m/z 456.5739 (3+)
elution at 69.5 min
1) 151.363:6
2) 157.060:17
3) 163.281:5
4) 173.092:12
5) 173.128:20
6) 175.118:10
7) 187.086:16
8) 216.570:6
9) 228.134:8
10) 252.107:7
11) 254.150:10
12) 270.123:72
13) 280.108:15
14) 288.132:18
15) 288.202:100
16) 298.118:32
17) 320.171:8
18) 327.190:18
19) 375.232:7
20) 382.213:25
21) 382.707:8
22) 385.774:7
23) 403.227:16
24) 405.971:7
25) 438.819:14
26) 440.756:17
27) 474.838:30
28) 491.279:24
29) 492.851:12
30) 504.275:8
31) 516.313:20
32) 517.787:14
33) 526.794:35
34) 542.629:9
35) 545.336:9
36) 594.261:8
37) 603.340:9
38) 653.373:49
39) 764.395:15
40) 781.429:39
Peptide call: EWATVQHLDLR
How sure: 0.99
Theoretical neutral mass: 1366.6993 Da; Mass error: +0.4 ppm; Matched intensity: 60%; Precursor neutral mass: 1366.700 Da; Order not shown by the fragments: E1-W2
Assignments:
173.092,int AT
175.118,y1+
228.134,int VQ
288.132,a2+
288.202,y2+
298.118,b2-H2O+
327.190,y5++
382.213,y6-H2O++
382.707,y6-NH3++
403.227,y3+
440.756,y7++
491.279,y8++
516.313,y4+
517.787,y9-H2O++
526.794,y9++
653.373,y5+
764.395,y6-NH3+
781.429,y6+

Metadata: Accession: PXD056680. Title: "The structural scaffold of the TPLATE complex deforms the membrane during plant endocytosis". Organism(s): Arabidopsis thaliana. Proteolysis: trypsin.